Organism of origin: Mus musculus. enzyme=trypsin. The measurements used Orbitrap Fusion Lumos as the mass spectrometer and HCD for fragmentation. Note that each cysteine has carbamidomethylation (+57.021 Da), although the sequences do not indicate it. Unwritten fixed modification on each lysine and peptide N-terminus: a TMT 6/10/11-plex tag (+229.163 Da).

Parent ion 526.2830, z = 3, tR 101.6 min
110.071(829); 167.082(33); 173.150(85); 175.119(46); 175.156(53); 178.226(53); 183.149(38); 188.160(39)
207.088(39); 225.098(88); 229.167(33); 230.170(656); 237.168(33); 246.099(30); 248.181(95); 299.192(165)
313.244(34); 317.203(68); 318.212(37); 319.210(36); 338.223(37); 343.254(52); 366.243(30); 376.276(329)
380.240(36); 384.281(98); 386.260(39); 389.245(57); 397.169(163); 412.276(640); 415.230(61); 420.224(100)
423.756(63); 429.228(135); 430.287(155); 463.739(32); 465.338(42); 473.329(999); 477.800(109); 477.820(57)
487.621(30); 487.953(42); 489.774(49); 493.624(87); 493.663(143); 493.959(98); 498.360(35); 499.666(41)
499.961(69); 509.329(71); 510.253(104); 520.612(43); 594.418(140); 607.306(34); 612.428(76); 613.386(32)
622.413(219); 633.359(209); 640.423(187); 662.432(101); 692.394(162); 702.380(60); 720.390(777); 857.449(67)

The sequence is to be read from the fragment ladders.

At charge 3+, a precursor m/z of 526.2830 gives a neutral mass of 1575.827 Da.

From a start of water plus a proton (19.018), the y ions read from the C-terminal end:
y1 376.276: +357.258 = K(+229.16)
y2 473.329: +97.053 = P
y3 633.359: +160.030 = C(+57.02)
Final y -> MH+: 943.48 = a gap of unknown composition

b ions: N-terminus first, starting mass one proton (1.007):
b1 397.169: +396.162 = S(+79.97) with the terminal +229.16
b2 510.253: +113.084 = L/I
b3 607.306: +97.053 = P
b4 720.390: +113.084 = L/I
b5 857.449: +137.059 = H

Across the two ladders, b 857.449 to the complement of y 633.359: 87.03 = S

The peptide assignment is S[Phospho]IPIHSCPK, for which the calculated mass is 1575.825 Da. Caveat: nothing in these steps tells L from I.

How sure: 99%
Fragment ions: 473.329 [y2], 110.071 [imm(H)], 720.390 [b4], 230.170 [cleaved tag], 412.276 [b2-H3PO4], 376.276 [y1], 622.413 [b4-H3PO4], 633.359 [y3], 397.169 [b1], 692.394 [a4], 429.228 [b5 2+], 510.253 [b2], 420.224 [b5-H2O 2+], 493.959 [prec-H3PO4 3+ isotope], 225.098 [int(HS)], 493.624 [prec-H3PO4 3+], 509.329 [b3-H3PO4], 857.449 [b5], 423.756 [b6-H3PO4 2+], 702.380 [b4-H2O], 520.612 [prec-NH3 3+], 207.088 [int(HS-H2O)], 380.240 [b5-H3PO4 2+], 607.306 [b3], 237.168 [y2 2+], 463.739 [b6-H2O 2+]